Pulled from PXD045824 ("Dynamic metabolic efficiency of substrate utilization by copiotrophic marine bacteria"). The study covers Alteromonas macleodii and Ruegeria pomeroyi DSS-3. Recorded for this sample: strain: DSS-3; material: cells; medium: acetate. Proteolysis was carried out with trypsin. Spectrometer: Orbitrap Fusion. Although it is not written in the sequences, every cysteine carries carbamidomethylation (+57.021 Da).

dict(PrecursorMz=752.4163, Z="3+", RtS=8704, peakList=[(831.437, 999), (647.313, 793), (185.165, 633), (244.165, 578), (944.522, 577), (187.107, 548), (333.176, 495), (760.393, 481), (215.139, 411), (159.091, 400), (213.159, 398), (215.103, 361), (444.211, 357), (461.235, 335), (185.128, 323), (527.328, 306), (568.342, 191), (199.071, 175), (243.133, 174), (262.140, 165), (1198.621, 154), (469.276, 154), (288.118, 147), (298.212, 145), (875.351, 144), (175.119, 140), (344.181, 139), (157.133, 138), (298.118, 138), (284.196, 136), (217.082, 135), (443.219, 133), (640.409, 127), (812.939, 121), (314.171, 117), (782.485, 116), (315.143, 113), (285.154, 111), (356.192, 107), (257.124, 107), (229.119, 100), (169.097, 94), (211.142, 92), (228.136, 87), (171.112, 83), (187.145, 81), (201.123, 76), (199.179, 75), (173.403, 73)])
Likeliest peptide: LVANAVTLESEALLALWQADK [near certain, 99%]
Chemical formula: C102H167N25O32
Error: +2.7 ppm
Bond coverage: 13 of 20
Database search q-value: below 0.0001
From protein: Precorrin-6Y C5,15-methyltransferase (Decarboxylating) (cobL, Q5LPH9)
Position in protein: 345-365
Taxon: Ruegeria pomeroyi
Precursor neutral mass: 2254.227 Da
Order taken from the database: L1-V2, N4-A5, T7-L8, E9-A12, D20-K21
Peaks accounted for: 262.140: y2 +DK | 333.176: y3 +A | 461.235: y4 +Q | 647.313: y5 +W | 760.393: y6 +L | 831.437: y7 +A | 944.522: y8 +L | 213.159: b2 +LV | 284.196: b3 +A | 469.276: b5 +NA | 568.342: b6 +V | 782.485: b8 +TL | 1198.621: b12 | 443.219: y4-H2O | 444.211: y4-NH3 | 185.165: a2 | 157.133: internal-AL-CO | 171.112: internal-VA | 185.128: internal-AL | 187.145: internal-TL-CO | 199.071: internal-ES-H2O | 201.123: internal-VT | 215.139: internal-TL | 217.082: internal-ES | 243.133: internal-LE | 257.124: internal-ANA | 285.154: internal-VAN | 288.118: internal-SEA | 298.212: internal-ALL | 314.171: internal-EAL | 315.143: internal-WQ | 344.181: internal-TLE | 356.192: internal-VANA | 159.091: immonium W